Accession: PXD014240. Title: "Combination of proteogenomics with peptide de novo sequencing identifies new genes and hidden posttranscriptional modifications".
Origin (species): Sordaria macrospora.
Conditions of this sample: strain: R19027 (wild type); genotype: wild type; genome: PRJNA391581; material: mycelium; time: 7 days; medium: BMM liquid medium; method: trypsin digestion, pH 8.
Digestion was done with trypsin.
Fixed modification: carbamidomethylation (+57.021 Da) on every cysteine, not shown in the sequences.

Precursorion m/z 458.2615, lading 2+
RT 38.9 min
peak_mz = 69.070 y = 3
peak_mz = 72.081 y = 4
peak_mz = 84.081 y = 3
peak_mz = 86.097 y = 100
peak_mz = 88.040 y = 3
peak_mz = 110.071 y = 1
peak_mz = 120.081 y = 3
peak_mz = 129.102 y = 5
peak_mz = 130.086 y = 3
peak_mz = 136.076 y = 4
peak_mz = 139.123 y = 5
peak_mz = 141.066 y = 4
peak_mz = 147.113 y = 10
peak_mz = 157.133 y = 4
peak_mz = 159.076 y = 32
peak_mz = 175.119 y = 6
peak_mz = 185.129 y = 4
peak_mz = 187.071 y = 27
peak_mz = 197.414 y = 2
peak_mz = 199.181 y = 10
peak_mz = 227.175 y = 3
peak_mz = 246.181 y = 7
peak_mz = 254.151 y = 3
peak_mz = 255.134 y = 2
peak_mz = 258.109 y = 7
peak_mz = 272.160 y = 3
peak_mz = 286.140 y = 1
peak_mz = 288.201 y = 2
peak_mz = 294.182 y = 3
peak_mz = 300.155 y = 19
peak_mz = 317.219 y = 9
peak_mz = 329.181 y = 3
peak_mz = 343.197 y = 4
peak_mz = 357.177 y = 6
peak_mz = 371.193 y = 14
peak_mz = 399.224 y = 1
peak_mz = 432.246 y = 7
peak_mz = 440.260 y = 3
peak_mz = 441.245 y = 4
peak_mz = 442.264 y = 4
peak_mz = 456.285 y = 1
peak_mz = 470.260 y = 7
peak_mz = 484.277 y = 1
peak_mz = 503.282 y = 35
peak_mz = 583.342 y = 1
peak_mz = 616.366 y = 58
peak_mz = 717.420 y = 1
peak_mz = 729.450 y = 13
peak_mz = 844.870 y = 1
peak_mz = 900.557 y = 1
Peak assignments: 147.113 is y1 +K; 246.181 is y2 +V; 317.219 is y3 +A; 432.246 is y4 +D; 503.282 is y5 +A; 616.366 is y6 +L; 729.450 is y7 +I; 187.071 is b2 +DA; 300.155 is b3 +I; 484.277 is b5 +LA; 129.102 is y1-H2O; 130.086 is y1-NH3; 88.040 is a1; 159.076 is a2; 272.160 is a3; 456.285 is a5; 157.133 is AI-CO internal; 185.129 is AI internal; 199.181 is IL-CO internal; 227.175 is IL internal; 258.109 is ADA internal; 286.140 is DAV internal; 357.177 is ADAV internal; 371.193 is LADA internal; 72.081 is imm(V); 84.081 is imm(K-NH3); 86.097 is imm(L/I)
Shortlist:
1. DAILADAVK (prob. 0.99)
Monoisotopic mass: 914.5073 Da | Precursor error: +1.3 ppm | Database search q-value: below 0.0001 | Protein: Pyruvate carboxylase (SMACR_05967, A0A8S8ZUM7) | Location: 276-284 | Protein's organism: Sordaria macrospora